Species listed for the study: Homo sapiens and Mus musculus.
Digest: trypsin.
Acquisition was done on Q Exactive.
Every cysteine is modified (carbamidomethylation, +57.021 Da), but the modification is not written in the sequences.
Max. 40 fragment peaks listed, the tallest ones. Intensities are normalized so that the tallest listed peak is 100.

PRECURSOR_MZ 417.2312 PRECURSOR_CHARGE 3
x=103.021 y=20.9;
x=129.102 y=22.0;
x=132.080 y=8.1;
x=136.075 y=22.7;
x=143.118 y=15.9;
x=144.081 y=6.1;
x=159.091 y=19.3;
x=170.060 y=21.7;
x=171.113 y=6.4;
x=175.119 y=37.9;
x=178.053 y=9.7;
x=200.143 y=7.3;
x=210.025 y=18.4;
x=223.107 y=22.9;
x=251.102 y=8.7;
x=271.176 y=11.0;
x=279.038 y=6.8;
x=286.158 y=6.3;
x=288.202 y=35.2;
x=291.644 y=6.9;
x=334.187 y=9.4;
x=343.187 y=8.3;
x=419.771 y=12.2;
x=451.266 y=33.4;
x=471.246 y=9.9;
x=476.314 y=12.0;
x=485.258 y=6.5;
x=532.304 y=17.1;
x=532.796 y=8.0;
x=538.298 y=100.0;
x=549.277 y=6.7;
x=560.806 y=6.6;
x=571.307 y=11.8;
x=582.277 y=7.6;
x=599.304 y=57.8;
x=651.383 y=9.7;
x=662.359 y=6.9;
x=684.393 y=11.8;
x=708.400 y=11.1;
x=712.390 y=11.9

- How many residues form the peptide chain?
  Residue count: 10.

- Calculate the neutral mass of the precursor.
  The m/z less the proton mass (1.00728), all multiplied by 3, is 1248.672 Da.

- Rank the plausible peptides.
  - WRQAGLSYIR [99%]

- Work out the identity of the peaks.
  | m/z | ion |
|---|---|
| 538.298 | y4 |
| 599.304 | b5 |
| 175.119 | y1 |
| 288.202 | y2 |
| 451.266 | y3 |
| 223.107 | internal SY-CO |
| 136.075 | immonium Y |
| 159.091 | immonium W |
| 532.304 | y9++ |
| 143.118 | internal GL-CO |
| 712.390 | b6 |
| 571.307 | a5 |
| 684.393 | a6 |
| 708.400 | y6 |
| 271.176 | y2-NH3 |
| 471.246 | b3 |
| 651.383 | y5 |
| 251.102 | internal SY |
| 343.187 | b2 |
| 582.277 | b5-NH3 |
| 291.644 | b5-NH3++ |
| 171.113 | internal GL |

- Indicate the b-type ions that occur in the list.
  b2, b3, b5 and b6.

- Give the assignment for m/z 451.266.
  What appears at m/z 451.266 is y3, namely the last 3 residues (YIR), charge 1+.

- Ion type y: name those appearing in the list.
  y1, y2, y3, y4, y5, y6 and y9.